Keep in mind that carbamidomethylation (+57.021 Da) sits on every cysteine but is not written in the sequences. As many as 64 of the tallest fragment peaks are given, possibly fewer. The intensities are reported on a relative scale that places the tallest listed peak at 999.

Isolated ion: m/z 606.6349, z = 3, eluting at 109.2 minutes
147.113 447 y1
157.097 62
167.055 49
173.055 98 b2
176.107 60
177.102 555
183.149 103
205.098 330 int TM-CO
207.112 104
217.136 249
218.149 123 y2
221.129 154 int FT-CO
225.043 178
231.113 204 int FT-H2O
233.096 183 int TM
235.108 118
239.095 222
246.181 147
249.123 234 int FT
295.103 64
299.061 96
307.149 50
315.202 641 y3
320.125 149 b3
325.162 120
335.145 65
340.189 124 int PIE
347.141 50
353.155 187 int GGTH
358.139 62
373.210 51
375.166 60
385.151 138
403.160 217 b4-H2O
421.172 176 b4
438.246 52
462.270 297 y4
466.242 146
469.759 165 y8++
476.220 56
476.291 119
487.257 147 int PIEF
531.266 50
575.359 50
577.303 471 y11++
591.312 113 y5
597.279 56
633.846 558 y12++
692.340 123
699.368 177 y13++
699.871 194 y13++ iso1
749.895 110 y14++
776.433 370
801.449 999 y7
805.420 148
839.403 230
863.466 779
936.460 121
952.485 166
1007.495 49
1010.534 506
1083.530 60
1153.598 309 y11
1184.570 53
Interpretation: GDFTMIGGTHPIEFPAK (confident, 99%)
Modified residues: none
Chemical formula: C83H124N20O24S
Precursor error: +0.6 ppm
Matched intensity: 54%
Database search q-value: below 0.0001
Residues the ladder does not order: G1-D2, G7-T9, P11-I12

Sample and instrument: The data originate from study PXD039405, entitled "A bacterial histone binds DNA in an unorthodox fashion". The sample: organism: Bdellovibrio bacteriovorus; material: cells; extract: whole cell extract; method: Q Exactive, HCD, 120 min gradient. Protease: trypsin. The peptide ions were fragmented by HCD.